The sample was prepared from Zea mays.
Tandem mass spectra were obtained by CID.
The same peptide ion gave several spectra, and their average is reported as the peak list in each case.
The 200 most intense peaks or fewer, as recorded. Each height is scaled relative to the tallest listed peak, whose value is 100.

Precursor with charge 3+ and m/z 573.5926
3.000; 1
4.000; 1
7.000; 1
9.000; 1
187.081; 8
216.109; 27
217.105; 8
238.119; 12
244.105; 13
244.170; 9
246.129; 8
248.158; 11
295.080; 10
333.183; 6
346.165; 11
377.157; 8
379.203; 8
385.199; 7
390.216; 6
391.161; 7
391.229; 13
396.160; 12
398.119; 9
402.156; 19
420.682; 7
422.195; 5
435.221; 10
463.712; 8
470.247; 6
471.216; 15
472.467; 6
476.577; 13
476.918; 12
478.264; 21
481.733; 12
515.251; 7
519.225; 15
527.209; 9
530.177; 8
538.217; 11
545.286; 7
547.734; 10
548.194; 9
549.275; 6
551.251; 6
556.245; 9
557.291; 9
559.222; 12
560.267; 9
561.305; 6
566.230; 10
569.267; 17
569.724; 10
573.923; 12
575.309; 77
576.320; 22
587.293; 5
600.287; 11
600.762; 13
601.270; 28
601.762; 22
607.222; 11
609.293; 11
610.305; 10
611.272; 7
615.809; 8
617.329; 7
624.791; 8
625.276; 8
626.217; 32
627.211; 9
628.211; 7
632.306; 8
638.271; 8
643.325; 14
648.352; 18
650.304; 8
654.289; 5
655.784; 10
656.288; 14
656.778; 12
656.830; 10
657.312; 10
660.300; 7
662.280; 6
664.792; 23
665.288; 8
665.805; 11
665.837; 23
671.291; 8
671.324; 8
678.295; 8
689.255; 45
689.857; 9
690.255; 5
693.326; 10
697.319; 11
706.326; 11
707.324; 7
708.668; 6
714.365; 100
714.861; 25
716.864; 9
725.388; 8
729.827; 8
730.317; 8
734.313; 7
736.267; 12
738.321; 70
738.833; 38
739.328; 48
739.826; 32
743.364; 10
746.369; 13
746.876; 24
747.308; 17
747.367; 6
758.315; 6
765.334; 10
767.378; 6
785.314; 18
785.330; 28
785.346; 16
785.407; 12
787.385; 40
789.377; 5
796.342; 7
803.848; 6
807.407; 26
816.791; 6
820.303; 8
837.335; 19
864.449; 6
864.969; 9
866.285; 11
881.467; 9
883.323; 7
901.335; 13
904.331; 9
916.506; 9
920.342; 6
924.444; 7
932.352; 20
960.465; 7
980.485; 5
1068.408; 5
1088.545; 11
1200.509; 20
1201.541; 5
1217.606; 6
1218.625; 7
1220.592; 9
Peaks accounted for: 216.109 a2, 244.105 b2, 385.199 y7-H2O++, 391.161 b3, 391.229 y3, 478.264 y4, 519.225 b4, 557.291 y5-H2O, 575.309 y5, 576.320 y5 13C, 600.762 y10++, 638.271 b5-H2O, 655.784 y11-H2O++, 656.288 b5, 664.792 y11++, 665.288 y11++ 13C, 706.326 y12-CH4SO++, 729.827 y12-NH3++, 730.317 y12-NH3++ 13C, 738.321 y12++, 738.833 y12++ 13C, 739.328 y12++ 13C2, 739.826 y12++ 13C3, 785.330 b6, 787.385 y7, 932.352 b7, 1200.509 y10
Match: GWFQHEM[Oxidation]PDPSPFK
Reliability: almost certain
Modifications: oxidation on M7
Formula: C80H107N19O22S
Calculated mass: 1717.7559 Da
Matched intensity: 31%
Cleavages seen: 9 of 13